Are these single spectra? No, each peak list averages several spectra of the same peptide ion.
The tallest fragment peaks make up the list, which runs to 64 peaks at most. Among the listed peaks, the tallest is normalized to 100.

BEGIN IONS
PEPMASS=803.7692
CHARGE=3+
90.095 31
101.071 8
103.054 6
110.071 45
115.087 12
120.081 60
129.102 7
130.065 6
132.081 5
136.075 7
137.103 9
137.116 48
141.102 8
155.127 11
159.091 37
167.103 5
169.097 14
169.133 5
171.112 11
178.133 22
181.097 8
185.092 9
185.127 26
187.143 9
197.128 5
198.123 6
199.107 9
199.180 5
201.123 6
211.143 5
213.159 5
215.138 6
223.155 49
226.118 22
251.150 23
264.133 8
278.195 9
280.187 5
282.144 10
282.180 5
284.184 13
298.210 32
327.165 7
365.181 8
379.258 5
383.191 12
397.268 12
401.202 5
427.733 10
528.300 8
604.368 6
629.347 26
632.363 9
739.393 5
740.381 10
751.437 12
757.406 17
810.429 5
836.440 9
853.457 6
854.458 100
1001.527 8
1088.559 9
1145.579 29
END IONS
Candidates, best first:
* FK(+8)LPAWPTTTIGSFPQTTEIR(+10) [0.99]
Monoisotopic mass: 2408.2859 Da | Bond coverage: 12 of 20 | Order taken from the database: F1-K2, P4-W6, P7-I11, T18-E19
Peaks accounted for: 185.127 y1, 298.210 y2, 528.300 y4, 629.347 y5, 757.406 y6, 854.458 y7, 427.733 y7++, 1001.527 y8, 1088.559 y9, 1145.579 y10, 284.184 b2, 397.268 b3, 751.437 b6, 739.393 y6-H2O, 740.381 y6-NH3, 836.440 y7-H2O, 379.258 b3-H2O, 141.102 internal-PA-CO, 169.097 internal-PA, 171.112 internal-IG, 181.097 internal-PT-H2O, 187.143 internal-TI-CO, 197.128 internal-TI-H2O, 198.123 internal-PQ-CO, 199.107 internal-PT, 211.143 internal-LP, 215.138 internal-TI, 226.118 internal-PQ, 282.180 internal-LPA, 327.165 internal-PQT, 401.202 internal-PTTT, 101.071 imm. Q, 120.081 imm. F, 159.091 imm. W

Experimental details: Source species: Escherichia coli. Note that fragmentation was by HCD.